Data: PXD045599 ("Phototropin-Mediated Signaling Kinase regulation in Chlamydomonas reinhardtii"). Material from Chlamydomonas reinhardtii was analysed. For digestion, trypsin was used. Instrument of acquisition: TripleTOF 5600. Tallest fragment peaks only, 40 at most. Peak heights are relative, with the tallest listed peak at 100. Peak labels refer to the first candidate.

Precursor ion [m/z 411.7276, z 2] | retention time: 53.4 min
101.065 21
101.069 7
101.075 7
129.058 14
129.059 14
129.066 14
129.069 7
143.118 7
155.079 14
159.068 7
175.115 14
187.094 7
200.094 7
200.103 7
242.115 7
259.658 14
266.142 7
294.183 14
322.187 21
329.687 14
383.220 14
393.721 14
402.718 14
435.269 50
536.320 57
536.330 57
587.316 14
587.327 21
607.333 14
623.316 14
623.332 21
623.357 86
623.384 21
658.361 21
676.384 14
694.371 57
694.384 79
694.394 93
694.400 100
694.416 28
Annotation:
y2 +FR: 322.187
y3 +L: 435.269
y4 +T: 536.320
y5 +S: 623.357
y6 +A: 694.384
y7 2+ +A: 383.220
b2 +GA: 129.066
b3 +A: 200.103
y4-H2O 2+: 259.658
y6-H2O: 676.384
a2: 101.069
p-H2O 2+: 402.718
Best candidate: GAASTLFR (prob. 99%)
Mods: none; Calculated mass: 821.4396 Da; Bonds covered: 6 of 7; Protein match: Large ribosomal subunit protein bL20c (rpl20, P26565); Location: 26-33; Neutral mass: 821.441 Da; Stretches of unproven order: F7-R8